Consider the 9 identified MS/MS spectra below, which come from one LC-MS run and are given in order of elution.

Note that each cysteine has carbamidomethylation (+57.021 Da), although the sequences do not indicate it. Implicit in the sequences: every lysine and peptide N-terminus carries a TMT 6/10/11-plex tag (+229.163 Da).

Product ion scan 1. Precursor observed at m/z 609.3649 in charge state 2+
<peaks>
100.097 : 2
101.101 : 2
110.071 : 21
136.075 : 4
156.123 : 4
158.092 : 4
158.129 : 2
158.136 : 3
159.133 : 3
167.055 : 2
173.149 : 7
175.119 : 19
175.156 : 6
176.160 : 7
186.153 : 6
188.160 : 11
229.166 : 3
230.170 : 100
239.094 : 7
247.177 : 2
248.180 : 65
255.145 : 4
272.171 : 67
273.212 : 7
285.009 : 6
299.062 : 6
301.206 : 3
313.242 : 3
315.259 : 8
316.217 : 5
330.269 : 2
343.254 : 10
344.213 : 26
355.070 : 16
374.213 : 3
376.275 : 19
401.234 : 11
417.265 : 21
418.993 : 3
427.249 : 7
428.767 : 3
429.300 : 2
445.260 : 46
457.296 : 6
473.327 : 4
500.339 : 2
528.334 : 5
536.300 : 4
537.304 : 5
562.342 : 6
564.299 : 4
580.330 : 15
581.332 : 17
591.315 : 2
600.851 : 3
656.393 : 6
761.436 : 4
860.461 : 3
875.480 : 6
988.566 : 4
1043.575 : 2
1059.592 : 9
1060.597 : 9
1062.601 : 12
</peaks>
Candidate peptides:
1. LNAQGEK | 0.90
Ions assigned: 230.170 cleaved tag | 315.259 a1 | 343.254 b1 | 376.275 y1 | 429.300 a2 | 457.296 b2 | 500.339 a3 | 528.334 b3 | 562.342 y3 | 600.851 prec-NH3 2+ | 656.393 b4 | 761.436 y5 | 875.480 y6

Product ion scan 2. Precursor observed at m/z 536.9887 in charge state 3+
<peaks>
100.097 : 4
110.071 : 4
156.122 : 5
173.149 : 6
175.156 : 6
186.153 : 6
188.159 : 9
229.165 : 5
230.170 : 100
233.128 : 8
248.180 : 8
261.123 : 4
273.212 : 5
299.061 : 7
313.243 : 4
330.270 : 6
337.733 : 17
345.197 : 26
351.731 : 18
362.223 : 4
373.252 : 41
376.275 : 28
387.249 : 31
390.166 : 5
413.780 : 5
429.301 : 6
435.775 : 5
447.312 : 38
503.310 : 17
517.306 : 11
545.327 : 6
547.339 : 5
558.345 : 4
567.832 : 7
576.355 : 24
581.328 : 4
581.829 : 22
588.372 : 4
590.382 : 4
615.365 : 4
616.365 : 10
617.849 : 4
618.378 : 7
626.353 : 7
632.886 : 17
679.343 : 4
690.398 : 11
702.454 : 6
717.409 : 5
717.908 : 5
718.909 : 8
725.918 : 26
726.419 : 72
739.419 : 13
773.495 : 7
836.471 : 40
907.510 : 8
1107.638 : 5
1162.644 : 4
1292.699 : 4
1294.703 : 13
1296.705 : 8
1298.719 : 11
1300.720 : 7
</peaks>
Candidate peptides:
1. DKAPYEAK | 0.99
Ions assigned: 230.170 cleaved tag | 345.197 b1 | 351.731 b2 2+ | 376.275 y1 | 387.249 b3 2+ | 390.166 int PYE | 429.301 y2-H2O | 435.775 b4 2+ | 447.312 y2 | 517.306 b5 2+ | 558.345 y3-H2O | 576.355 y3 | 581.829 b6 2+ | 632.886 y7 2+ | 702.454 b2 | 739.419 y4 | 773.495 b3 | 836.471 y5 | 907.510 y6 | 1162.644 b6

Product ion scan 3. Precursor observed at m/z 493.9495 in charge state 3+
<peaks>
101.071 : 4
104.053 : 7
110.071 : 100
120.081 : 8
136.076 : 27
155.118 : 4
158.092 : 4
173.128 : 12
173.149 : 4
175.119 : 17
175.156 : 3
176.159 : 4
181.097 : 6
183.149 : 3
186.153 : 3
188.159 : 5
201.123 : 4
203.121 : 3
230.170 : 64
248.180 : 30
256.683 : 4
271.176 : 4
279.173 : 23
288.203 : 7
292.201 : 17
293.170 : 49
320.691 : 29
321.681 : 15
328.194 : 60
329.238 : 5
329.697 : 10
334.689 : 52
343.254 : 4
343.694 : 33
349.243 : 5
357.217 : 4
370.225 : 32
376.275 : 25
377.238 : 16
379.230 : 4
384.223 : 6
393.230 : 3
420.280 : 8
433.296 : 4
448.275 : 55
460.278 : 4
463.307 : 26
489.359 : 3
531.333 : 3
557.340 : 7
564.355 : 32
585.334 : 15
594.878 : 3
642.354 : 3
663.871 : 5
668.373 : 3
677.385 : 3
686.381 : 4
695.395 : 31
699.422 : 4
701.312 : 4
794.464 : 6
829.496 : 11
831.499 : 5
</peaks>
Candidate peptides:
1. FAHTVMTSK | 0.99
Ions assigned: 104.053 immonium M | 110.071 immonium H | 120.081 immonium F | 173.128 int TV-CO | 201.123 int TV | 230.170 cleaved tag | 293.170 b3 2+ | 334.689 b4-H2O 2+ | 343.694 b4 2+ | 349.243 a1 | 376.275 y1 | 377.238 b1 | 384.223 b5-H2O 2+ | 393.230 b5 2+ | 420.280 a2 | 448.275 b2 | 463.307 y2 | 557.340 a3 | 564.355 y3 | 585.334 b3 | 668.373 b4-H2O | 677.385 y4-H2O | 686.381 b4 | 695.395 y4 | 794.464 y5

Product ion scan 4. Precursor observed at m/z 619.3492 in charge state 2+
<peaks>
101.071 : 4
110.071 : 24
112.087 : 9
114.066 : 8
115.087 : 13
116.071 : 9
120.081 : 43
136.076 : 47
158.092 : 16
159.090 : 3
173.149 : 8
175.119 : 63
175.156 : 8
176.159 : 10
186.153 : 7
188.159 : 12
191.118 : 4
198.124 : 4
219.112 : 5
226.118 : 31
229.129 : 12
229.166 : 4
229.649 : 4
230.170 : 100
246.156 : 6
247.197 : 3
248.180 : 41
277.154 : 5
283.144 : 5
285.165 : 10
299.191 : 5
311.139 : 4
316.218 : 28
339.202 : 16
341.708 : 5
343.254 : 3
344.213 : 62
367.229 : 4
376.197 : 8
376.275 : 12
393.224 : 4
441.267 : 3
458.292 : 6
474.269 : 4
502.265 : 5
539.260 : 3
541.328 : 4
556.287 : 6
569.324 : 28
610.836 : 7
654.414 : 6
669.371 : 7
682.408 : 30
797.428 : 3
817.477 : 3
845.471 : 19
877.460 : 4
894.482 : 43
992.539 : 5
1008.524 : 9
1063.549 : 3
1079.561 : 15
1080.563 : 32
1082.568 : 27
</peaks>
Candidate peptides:
1. NPQLYFAR | 0.99
Ions assigned: 101.071 immonium Q | 112.087 immonium R-NH3 | 120.081 immonium F | 136.076 immonium Y | 158.092 y1-NH3 | 175.119 y1 | 191.118 int FA-CO | 198.124 int PQ-CO | 219.112 int FA | 226.118 int PQ | 229.129 y2-NH3 | 230.170 cleaved tag | 246.156 y2 | 277.154 int LY | 283.144 int YF-CO | 311.139 int YF | 316.218 a1 | 339.202 int PQL | 344.213 b1 | 376.197 y3-NH3 | 393.224 y3 | 441.267 b2 | 502.265 int PQLY | 539.260 y4-NH3 | 541.328 a3 | 556.287 y4 | 569.324 b3 | 610.836 prec-NH3 2+ | 654.414 a4 | 669.371 y5 | 682.408 b4 | 797.428 y6 | 817.477 a5 | 845.471 b5 | 877.460 y7-NH3 | 894.482 y7 | 992.539 b6

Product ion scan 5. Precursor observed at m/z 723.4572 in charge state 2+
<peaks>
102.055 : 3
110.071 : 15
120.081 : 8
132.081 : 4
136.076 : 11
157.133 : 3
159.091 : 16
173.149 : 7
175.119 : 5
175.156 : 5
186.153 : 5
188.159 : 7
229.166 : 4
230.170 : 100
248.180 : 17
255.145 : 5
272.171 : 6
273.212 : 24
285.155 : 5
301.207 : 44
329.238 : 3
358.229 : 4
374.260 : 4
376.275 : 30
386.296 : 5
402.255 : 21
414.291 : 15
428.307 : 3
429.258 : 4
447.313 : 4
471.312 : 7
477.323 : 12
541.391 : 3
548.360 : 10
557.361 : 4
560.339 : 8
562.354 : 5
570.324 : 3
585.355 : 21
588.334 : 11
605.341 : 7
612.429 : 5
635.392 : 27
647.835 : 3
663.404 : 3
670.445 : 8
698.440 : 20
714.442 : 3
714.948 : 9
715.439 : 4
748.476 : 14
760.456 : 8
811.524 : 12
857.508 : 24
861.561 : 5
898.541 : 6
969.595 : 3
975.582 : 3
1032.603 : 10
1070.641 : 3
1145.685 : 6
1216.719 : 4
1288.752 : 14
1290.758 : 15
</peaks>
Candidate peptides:
1. ALGNLISATK | 0.99
Ions assigned: 230.170 cleaved tag | 273.212 a1 | 285.155 int LGN | 301.207 b1 | 376.275 y1 | 386.296 a2 | 414.291 b2 | 471.312 b3 | 477.323 y2 | 548.360 y3 | 557.361 a4 | 585.355 b4 | 635.392 y4 | 670.445 a5 | 698.440 b5 | 714.948 prec-NH3 2+ | 748.476 y5 | 811.524 b6 | 861.561 y6 | 969.595 b8 | 1070.641 b9

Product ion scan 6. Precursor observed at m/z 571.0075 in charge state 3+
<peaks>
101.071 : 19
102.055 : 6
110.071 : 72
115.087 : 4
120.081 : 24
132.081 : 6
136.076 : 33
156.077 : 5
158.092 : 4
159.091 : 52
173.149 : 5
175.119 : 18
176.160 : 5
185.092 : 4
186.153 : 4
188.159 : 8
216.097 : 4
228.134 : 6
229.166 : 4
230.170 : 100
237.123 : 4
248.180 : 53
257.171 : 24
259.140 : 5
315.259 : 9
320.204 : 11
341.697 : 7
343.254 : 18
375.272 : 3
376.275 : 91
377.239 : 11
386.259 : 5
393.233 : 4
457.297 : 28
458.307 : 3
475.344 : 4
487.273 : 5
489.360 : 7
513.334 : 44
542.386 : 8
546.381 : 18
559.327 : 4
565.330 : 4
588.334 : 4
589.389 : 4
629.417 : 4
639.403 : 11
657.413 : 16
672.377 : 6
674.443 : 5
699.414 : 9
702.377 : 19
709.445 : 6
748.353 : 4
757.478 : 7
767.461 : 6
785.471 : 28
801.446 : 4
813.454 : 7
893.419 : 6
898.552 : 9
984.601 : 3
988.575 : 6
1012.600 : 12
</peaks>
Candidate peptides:
1. INLSQLNWHK | 0.99
Ions assigned: 101.071 immonium Q | 110.071 immonium H | 159.091 immonium W | 216.097 int SQ | 228.134 int NL | 230.170 cleaved tag | 257.171 y2 2+ | 315.259 a1 | 341.697 y3-NH3 2+ | 343.254 b1 | 376.275 y1 | 457.297 b2 | 513.334 y2 | 542.386 a3 | 565.330 prec-NH3 3+ | 629.417 a4 | 639.403 b4-H2O | 657.413 b4 | 699.414 y3 | 757.478 a5 | 767.461 b5-H2O | 785.471 b5 | 813.454 y4 | 898.552 b6 | 984.601 a7 | 1012.600 b7

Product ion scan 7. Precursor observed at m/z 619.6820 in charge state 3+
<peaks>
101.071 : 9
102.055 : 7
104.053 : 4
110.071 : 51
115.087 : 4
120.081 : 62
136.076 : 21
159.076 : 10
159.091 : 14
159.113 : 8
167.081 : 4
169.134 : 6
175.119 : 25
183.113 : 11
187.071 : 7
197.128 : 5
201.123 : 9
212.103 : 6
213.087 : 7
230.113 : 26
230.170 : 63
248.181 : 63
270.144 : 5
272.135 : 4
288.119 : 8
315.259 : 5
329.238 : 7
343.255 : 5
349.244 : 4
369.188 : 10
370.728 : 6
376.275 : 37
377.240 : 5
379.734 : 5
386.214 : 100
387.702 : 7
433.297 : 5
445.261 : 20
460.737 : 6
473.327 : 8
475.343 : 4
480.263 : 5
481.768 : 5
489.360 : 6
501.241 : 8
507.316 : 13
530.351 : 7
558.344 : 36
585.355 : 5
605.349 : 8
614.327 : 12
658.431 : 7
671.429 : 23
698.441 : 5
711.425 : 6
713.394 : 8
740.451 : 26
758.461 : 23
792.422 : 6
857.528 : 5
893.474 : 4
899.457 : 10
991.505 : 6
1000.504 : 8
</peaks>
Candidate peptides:
1. GGTLLSVTGEVIDPNR | 0.99
Ions assigned: 102.055 immonium E | 175.119 y1 | 230.170 cleaved tag | 272.135 y2-NH3 | 288.119 int TGE | 369.188 y3-NH3 | 386.214 y3 | 445.261 b3 | 501.241 y4 | 530.351 a4 | 558.344 b4 | 614.327 y5 | 671.429 b5 | 713.394 y6 | 740.451 b6-H2O | 758.461 b6 | 857.528 b7 | 899.457 y8 | 1000.504 y9

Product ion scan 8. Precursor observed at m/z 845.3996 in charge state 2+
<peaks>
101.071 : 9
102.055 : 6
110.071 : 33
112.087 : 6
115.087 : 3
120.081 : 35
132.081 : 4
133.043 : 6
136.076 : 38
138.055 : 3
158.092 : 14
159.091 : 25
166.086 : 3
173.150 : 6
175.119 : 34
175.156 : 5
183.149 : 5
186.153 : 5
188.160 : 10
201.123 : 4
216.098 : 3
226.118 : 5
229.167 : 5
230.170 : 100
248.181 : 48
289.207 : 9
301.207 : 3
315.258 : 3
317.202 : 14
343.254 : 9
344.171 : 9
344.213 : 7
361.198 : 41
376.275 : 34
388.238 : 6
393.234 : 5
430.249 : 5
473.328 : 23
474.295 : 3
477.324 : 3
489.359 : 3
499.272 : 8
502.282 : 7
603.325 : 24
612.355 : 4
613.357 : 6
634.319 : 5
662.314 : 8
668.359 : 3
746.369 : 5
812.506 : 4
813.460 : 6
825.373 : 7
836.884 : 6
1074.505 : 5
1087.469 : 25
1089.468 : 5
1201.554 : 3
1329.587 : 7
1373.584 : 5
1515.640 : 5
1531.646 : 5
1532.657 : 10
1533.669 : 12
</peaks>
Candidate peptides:
1. SANCYFDIEWR | 0.99
Ions assigned: 102.055 immonium E | 112.087 immonium R-NH3 | 120.081 immonium F | 133.043 immonium C(cam) | 136.076 immonium Y | 158.092 y1-NH3 | 159.091 immonium W | 175.119 y1 | 230.170 cleaved tag | 289.207 a1 | 317.202 b1 | 344.171 y2-NH3 | 361.198 y2 | 388.238 b2 | 502.282 b3 | 603.325 y4 | 634.319 a4 | 662.314 b4 | 825.373 b5 | 836.884 prec-NH3 2+ | 1087.469 b7 | 1329.587 b9 | 1373.584 y10

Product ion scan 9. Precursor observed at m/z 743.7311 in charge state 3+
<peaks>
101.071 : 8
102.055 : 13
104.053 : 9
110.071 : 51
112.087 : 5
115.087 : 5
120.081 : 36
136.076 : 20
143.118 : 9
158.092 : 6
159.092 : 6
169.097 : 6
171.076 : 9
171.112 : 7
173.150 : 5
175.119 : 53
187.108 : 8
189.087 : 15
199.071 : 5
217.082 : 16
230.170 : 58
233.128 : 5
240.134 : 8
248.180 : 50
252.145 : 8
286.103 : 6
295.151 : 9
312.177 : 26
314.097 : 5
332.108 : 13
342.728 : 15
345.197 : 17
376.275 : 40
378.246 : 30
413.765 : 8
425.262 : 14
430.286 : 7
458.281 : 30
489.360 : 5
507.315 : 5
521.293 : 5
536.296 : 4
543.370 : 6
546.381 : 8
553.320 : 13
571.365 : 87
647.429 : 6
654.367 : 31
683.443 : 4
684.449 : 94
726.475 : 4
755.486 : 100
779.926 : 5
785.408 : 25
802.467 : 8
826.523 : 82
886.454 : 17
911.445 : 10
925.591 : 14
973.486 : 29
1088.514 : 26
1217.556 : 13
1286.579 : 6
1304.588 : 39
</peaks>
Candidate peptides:
1. DLLLAAVSEDSTMTQIHR | 0.99
Ions assigned: 101.071 immonium Q | 102.055 immonium E | 104.053 immonium M | 110.071 immonium H | 112.087 immonium R-NH3 | 143.118 int AV-CO | 158.092 y1-NH3 | 169.097 int VS-H2O | 171.076 int ST-H2O | 171.112 int AV | 175.119 y1 | 187.108 int VS | 189.087 int ST | 199.071 int SE-H2O | 217.082 int SE | 230.170 cleaved tag | 295.151 y2-NH3 | 312.177 y2 | 314.097 int SED-H2O | 332.108 int SED | 345.197 b1 | 425.262 y3 | 430.286 a2 | 458.281 b2 | 536.296 y4-NH3 | 543.370 a3 | 553.320 y4 | 571.365 b3 | 654.367 y5 | 684.449 b4 | 755.486 b5 | 785.408 y6 | 826.523 b6 | 886.454 y7 | 925.591 b7 | 973.486 y8 | 1088.514 y9 | 1217.556 y10 | 1286.579 y11-H2O | 1304.588 y11

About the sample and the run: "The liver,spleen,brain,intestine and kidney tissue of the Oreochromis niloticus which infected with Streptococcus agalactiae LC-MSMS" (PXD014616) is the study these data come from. Organism of origin: Oreochromis niloticus niloticus. Conditions of this sample: fraction: 10. Enzyme: trypsin. The peptide ions were fragmented by HCD; the mass spectrometer was Q Exactive.